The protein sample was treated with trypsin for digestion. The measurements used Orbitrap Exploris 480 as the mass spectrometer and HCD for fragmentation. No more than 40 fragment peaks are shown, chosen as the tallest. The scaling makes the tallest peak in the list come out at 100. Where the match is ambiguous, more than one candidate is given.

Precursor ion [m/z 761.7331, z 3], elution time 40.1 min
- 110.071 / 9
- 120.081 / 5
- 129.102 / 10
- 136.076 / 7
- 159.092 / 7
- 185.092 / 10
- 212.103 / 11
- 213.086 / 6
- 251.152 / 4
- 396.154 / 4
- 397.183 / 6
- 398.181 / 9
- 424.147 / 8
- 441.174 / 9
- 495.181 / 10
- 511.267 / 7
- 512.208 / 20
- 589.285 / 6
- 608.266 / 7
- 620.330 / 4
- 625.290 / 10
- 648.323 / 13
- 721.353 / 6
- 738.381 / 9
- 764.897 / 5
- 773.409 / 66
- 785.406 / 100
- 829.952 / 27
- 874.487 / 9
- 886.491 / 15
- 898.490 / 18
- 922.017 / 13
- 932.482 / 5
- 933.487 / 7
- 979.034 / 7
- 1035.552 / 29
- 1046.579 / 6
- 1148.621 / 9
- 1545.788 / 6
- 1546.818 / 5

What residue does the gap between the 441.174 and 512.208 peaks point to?
A difference of 71.034 is observed; it matches alanine (A), residue mass 71.037.

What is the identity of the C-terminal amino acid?
R, that is, arginine.

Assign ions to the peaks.
589.285 y5, 785.406 y7 +PV, 898.490 y8 +I, 1035.552 y9 +H, 1148.621 y10 +L, 773.409 y13²⁺ +PNW, 829.952 y14²⁺ +L, 886.491 y15²⁺ +L, 922.017 y16²⁺ +A, 979.034 y17²⁺ +N, 213.086 b2 +DP, 441.174 b4 +NN, 512.208 b5 +A, 625.290 b6 +L, 738.381 b7 +L, 764.897 y13-NH3²⁺, 424.147 b4-NH3, 495.181 b5-NH3, 608.266 b6-NH3, 721.353 b7-NH3, 185.092 a2, 212.103 int PN, 251.152 int LH, 397.183 int PNNA, 398.181 int PNW, 511.267 int LPNW, 648.323 int PNWLH, 110.071 H immonium, 136.076 Y immonium, 159.092 W immonium

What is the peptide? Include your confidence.
DPNNALLPNWLHIPVGYHGR
Estimated probability: 0.99

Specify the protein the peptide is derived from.
fumarylacetoacetase (Celly_2655, F0R9X7, Cellulophaga lytica), residues 152 to 171.

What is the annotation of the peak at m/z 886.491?
The peak at m/z 886.491 is the ion y15²⁺, which here means the last 15 residues (LLPNWLHIPVGYHGR), charge 2+.